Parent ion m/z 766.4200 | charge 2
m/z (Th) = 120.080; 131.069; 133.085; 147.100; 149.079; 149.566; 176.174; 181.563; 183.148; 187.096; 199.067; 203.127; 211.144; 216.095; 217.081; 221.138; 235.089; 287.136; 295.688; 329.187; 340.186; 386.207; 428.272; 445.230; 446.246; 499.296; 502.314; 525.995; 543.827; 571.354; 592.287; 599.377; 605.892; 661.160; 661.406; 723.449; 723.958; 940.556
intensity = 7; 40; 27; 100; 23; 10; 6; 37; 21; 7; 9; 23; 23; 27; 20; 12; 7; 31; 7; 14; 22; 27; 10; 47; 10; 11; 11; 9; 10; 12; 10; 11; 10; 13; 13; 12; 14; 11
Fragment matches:
- y(2)+ +ES, 235.089
- y(4)+ +PL, 445.230
- y(5)+ +F, 592.287
- b(2)+ +SQ, 216.095
- b(3)+ +A, 287.136
- b(4)+ +V, 386.207
- b(5)+ +I, 499.296
- b(9)+, 940.556
- y(2)-H2O+, 217.081
- int(PLE), 340.186
- immonium F, 120.080
Candidate peptides:
#1 SQAVILSQLFPLES | 0.99
Mods: none
Share of listed intensity explained: 31%
Backbone bonds with an ion: 7 of 13
Protein: Opiorphin prepropeptide (OPRPN, Q99935)
Species: Homo sapiens
Neutral mass: 1530.825 Da

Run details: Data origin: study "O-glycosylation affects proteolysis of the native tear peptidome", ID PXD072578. The sample is from Homo sapiens. Recorded for this sample: material: tear fluid; extract: endogenous peptides (10 kDa filtrate). The peptides under study were measured in the absence of a protease digestion step. The mass spectrometer used was Orbitrap Eclipse, with HCD as the fragmentation method.